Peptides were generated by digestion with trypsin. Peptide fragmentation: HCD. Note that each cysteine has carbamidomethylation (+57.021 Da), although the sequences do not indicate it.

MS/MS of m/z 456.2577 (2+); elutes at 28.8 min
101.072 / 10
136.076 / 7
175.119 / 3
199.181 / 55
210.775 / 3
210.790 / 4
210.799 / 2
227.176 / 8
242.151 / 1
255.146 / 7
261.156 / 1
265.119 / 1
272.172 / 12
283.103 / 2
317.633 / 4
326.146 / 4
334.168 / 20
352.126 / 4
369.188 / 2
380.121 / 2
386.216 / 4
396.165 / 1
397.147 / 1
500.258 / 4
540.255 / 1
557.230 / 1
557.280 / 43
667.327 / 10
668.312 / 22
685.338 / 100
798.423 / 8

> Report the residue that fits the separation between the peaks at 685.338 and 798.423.
The gap equals 113.085 and corresponds to leucine or isoleucine (L/I), which has a residue mass of 113.084.

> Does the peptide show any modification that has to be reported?
No, there is none to report.

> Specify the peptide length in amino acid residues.
8 residues in total.

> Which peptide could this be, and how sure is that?
#1 LIQGNNPR (0.99)

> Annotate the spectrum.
[(685.338, "y6"), (199.181, "a2"), (557.280, "y5"), (668.312, "y6-NH3"), (272.172, "y2"), (101.072, "imm(Q)"), (798.423, "y7"), (227.176, "b2"), (255.146, "y2-NH3"), (386.216, "y3"), (500.258, "y4"), (326.146, "int(NNP)"), (175.119, "y1"), (369.188, "y3-NH3"), (242.151, "int(IQ)"), (540.255, "y5-NH3")]

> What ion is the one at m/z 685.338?
Assignment for m/z 685.338: y6, i.e. the last 6 residues (QGNNPR), charge 1+.